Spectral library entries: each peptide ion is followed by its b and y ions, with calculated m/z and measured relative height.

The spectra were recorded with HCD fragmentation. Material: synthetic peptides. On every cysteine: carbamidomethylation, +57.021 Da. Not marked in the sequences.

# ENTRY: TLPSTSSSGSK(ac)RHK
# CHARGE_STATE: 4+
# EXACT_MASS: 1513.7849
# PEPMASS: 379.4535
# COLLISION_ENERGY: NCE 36
Peak m/z  Abundance ion
147.1128  100       y1
215.1390  90        b2
284.1717  18        y2
349.2088  24        y5^2+
377.7196  54        y6^2+
421.2356  78        y7^2+
464.7516  67        y8^2+
508.2676  19        y9^2+
610.3784  17        y4
697.4104  18        y5
754.4318  78        y6
841.4639  61        y7
928.4959  26        y8
1015.5280 23        y9
$$$$

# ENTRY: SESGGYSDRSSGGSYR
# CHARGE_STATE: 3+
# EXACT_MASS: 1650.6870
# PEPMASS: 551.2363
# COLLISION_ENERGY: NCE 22
Peak m/z  Abundance ion
217.0819  28        b2
304.1139  4         b3
435.2148  1         y8^2+
492.7283  1         y9^2+
536.2443  7         y10^2+
617.7760  4         y11^2+
646.2867  7         y12^2+
674.7974  18        y13^2+
718.3135  100       y14^2+
782.8348  1         y15^2+
$$$$

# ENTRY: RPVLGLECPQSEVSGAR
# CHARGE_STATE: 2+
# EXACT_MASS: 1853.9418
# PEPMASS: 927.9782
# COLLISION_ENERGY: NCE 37
Peak m/z  Abundance ion
175.1190  100       y1
246.1561  10        y2
254.1611  12        b2
303.1775  21        y3
353.2296  11        b3
390.2096  25        y4
463.2498  6         b8^2+
466.3136  14        b4
489.2780  64        y5
523.3351  7         b5
575.8055  12        b10^2+
618.3206  10        y6
619.3215  8         b11^2+
636.4191  22        b6
705.3526  11        y7
765.4617  64        b7
833.4112  3         y8
849.9276  7         y16^2+
925.4924  83        b8
930.4639  60        y9
1022.5452 4         b9
1090.4946 56        y10
1150.6038 18        b10
1219.5372 24        y11
1237.6357 8         b11
1332.6212 12        y12
1366.6783 33        b12
1389.6427 39        y13
1465.7468 7         b13
1502.7268 29        y14
1552.7788 4         b14
1601.7952 10        y15
1609.8003 4         b15
1680.8374 14        b16
1698.8479 49        y16
$$$$

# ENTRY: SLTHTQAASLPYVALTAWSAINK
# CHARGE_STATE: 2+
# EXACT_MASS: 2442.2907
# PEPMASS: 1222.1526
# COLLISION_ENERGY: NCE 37
Peak m/z  Abundance ion
147.1128  25        y1
201.1234  23        b2
261.1557  100       y2
374.2398  49        y3
439.2299  45        b4
445.2769  29        y4
532.3090  54        y5
540.2776  80        b5
554.2933  30        b11^2+
668.3362  42        b6
718.3882  49        y6
739.3734  68        b7
789.4254  25        y7
810.4105  68        b8
890.4730  23        y8
897.4424  41        b9
1003.5571 28        y9
1010.5266 56        b10
1270.6426 16        b12
$$$$

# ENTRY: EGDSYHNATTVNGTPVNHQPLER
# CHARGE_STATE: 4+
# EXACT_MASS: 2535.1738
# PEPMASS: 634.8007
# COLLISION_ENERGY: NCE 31
Peak m/z  Abundance ion
175.1190  10        y1
187.0713  1         b2
304.1616  2         y2
363.8648  3         y9^3+
390.2116  4         y6^2+
417.2456  1         y3
447.2330  11        y7^2+
496.7672  6         y8^2+
514.2984  48        y4
538.7176  2         b10^2+
545.2936  100       y9^2+
595.8174  8         y10^2+
624.3282  19        y11^2+
642.3569  17        y5
662.3364  2         y18^3+
681.3497  50        y12^2+
689.2526  2         b6
730.8839  14        y13^2+
779.4158  16        y6
781.4077  8         y14^2+
803.0510  2         y22^3+
831.9315  1         y15^2+
874.3326  5         b8
893.4588  19        y7
924.4716  2         y17^2+
975.3802  3         b9
992.5272  8         y8
1076.4280 4         b10
1089.5800 32        y9
1247.6492 2         y11
1361.6920 1         y12
$$$$

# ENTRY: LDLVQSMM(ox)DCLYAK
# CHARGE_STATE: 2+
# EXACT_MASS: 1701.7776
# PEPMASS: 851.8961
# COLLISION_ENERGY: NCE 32
Peak m/z  Abundance ion
147.1128  20        y1
218.1499  25        y2
229.1183  61        b2
342.2024  100       b3
381.2133  26        y3
441.2708  14        b4
494.2973  11        y4
569.3293  3         b5
631.7643  7         y10^2+
654.3279  21        y5
769.3549  14        y6
916.3903  14        y7
1047.4308 16        y8
1134.4628 66        y9
1262.5214 34        y10
1361.5898 13        y11
1589.7008 3         y13
$$$$

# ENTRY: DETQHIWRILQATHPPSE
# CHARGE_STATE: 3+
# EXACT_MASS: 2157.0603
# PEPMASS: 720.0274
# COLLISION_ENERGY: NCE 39
Peak m/z  Abundance ion
148.0604  10        y1
235.0925  8         y2
245.0768  21        b2
332.1452  51        y3
346.1245  3         b3
429.1980  100       y4
474.1831  1         b4
533.7569  11        b8^2+
590.2989  5         b9^2+
611.2420  7         b5
646.8409  4         b10^2+
710.8702  7         b11^2+
717.8781  2         y12^2+
724.3260  4         b6
738.3417  1         y7
746.3888  4         b12^2+
774.4201  2         y13^2+
842.9495  2         y14^2+
$$$$

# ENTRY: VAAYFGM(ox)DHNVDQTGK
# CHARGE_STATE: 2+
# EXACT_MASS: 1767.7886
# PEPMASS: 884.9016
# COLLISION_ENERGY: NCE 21
Peak m/z  Abundance ion
147.1128  4         y1
171.1128  4         b2
204.1343  35        y2
242.1499  27        b3
305.1819  31        y3
405.2133  15        b4
433.2405  54        y4
548.2675  46        y5
552.2817  15        b5
609.2644  12        y11^2+
647.3359  12        y6
682.7986  54        y12^2+
756.3385  8         b7
761.3788  27        y7
764.3303  81        y13^2+
799.8488  100       y14^2+
811.8488  8         b15^2+
835.3674  27        y15^2+
871.3655  23        b8
898.4377  27        y8
1008.4244 12        b9
1013.4647 15        y9
1160.5001 12        y10
1217.5215 54        y11
1221.5358 23        b11
1336.5626 50        b12
1364.5900 35        y12
1464.6212 19        b13
1565.6689 12        b14
1622.6904 4         b15
$$$$

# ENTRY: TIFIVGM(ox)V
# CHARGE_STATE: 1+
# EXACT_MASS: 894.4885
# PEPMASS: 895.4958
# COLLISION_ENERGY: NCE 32
Peak m/z  Abundance ion
215.1390  37        b2
265.1216  13        y2
322.1431  18        y3
362.2074  100       b3
421.2115  15        y4
475.2915  28        b4
534.2956  4         y5
574.3599  4         b5
631.3813  3         b6
681.3640  3         y6
$$$$

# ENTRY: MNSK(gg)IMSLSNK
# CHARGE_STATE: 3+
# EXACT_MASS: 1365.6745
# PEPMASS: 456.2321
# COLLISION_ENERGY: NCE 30
Peak m/z  Abundance ion
147.1128  31        y1
246.0907  24        b2
261.1557  29        y2
288.1339  3         b4^2+
333.1227  7         b3
348.1878  57        y3
461.2718  23        y4
548.3038  100       y5
561.3028  7         y9^2+
575.2606  13        b4
679.3444  60        y6
688.3447  14        b5
792.4284  20        y7
$$$$

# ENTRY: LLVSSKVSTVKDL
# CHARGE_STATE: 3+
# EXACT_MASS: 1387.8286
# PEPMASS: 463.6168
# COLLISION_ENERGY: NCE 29
Peak m/z  Abundance ion
132.1019  3         y1
227.1754  56        b2
247.1288  17        y2
326.2438  2         b3
375.2238  25        y3
445.2713  7         y8^2+
474.2922  6         y4
488.7873  12        y9^2+
532.3033  52        y10^2+
575.3399  5         y5
581.8375  100       y11^2+
629.3743  2         b12^2+
638.3796  24        y12^2+
662.3719  21        y6
761.4404  14        y7
889.5353  3         y8
976.5673  6         y9
1063.5994 9         y10
$$$$

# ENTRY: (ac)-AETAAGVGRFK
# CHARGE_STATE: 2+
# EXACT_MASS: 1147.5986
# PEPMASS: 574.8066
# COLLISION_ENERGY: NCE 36
Peak m/z  Abundance ion
147.1128  3         y1
243.0975  44        b2
294.1812  6         y2
303.6897  1         y5^2+
332.2005  6         y6^2+
344.1452  36        b3
367.7190  15        y7^2+
403.2376  11        y8^2+
415.1823  18        b4
450.2823  2         y3
453.7614  10        y9^2+
486.2195  7         b5
507.3038  37        y4
518.2827  5         y10^2+
543.2409  3         b6
663.3937  92        y6
734.4308  100       y7
805.4679  52        y8
855.4319  2         b9
906.5156  22        y9
1035.5582 3         y10
$$$$